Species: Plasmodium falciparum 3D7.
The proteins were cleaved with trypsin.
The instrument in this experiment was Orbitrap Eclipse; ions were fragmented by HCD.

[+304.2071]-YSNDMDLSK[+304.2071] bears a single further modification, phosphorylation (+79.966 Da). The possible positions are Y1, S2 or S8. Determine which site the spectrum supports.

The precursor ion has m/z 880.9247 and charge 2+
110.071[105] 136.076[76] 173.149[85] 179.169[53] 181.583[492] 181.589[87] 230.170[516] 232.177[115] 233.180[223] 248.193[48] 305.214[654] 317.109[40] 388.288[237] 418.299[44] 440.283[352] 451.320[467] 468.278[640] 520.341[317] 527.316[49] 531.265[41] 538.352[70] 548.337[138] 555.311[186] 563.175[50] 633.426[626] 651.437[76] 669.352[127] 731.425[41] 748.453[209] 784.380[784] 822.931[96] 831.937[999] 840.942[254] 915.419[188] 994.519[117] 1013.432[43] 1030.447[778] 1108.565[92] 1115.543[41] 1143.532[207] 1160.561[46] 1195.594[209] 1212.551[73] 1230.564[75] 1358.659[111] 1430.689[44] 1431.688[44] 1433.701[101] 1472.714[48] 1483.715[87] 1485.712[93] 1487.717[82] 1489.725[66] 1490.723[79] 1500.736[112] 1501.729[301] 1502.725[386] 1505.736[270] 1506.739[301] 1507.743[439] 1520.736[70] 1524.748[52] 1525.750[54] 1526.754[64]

The modification is placed on S8, which gives [+304.2071]-YSNDMDLS[+79.9663]K[+304.2071]. Agreement with b4 at 784.380, b6 at 1030.447 and b7 at 1143.532 is found for S8 but not for S2. The ion evidence from b1 at 468.278, b4 at 784.380 and b6 at 1030.447 matches a modified S8 and not a modification on Y1.

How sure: 0.99
Peaks accounted for: 451.320 is y1 | 468.278 is b1 | 555.311 is b2 | 669.352 is b3 | 784.380 is b4 | 915.419 is b5 | 1030.447 is b6 | 1143.532 is b7 | 520.341 is y2-H3PO4 | 633.426 is y3-H3PO4 | 748.453 is y4-H3PO4 | 994.519 is y6-H3PO4 | 1108.565 is y7-H3PO4 | 1195.594 is y8-H3PO4 | 1212.551 is b8-H3PO4 | 440.283 is a1 | 527.316 is a2 | 1115.543 is a7 | 831.937 is precursor-H3PO4++ | 317.109 is int(SND) | 136.076 is Imm-Y | 305.214 is whole tag